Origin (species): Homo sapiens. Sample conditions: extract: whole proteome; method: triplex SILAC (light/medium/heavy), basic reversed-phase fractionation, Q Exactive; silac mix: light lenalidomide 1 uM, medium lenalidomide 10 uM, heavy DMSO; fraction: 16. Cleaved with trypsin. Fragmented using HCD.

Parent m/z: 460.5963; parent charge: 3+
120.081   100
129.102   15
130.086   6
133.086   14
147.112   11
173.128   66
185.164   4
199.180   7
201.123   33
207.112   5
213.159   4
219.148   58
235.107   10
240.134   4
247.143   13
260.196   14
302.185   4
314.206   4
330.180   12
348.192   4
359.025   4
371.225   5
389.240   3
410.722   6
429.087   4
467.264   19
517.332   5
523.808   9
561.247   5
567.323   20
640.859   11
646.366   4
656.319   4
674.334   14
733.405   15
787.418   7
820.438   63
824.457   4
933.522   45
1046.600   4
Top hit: VFSIISSEKELK
Certainty: 0.99
Elemental formula: C63H106N14O20; Theoretical neutral mass: 1378.7708 Da; Explained intensity: 87%; Bond coverage: 10 of 11; Protein's organism: Homo sapiens
Fragment ions: F immonium = 120.081, int(SI-CO) = 173.128, y7 = 820.438, a2 = 219.148, y8 = 933.522, int(SI) = 201.123, y10(2+) = 567.323, y8(2+) = 467.264, y1-H2O = 129.102, y6 = 733.405, y2 = 260.196, b2 = 247.143, int(FSI-H2O) = 330.180, y11(2+) = 640.859, y1 = 147.112, int(FS) = 235.107, y9(2+) = 523.808, y1-NH3 = 130.086, y7(2+) = 410.722, y4 = 517.332, y3-H2O = 371.225, int(FS-CO) = 207.112, int(SII) = 314.206, int(FSI) = 348.192, y9 = 1046.600, y3 = 389.240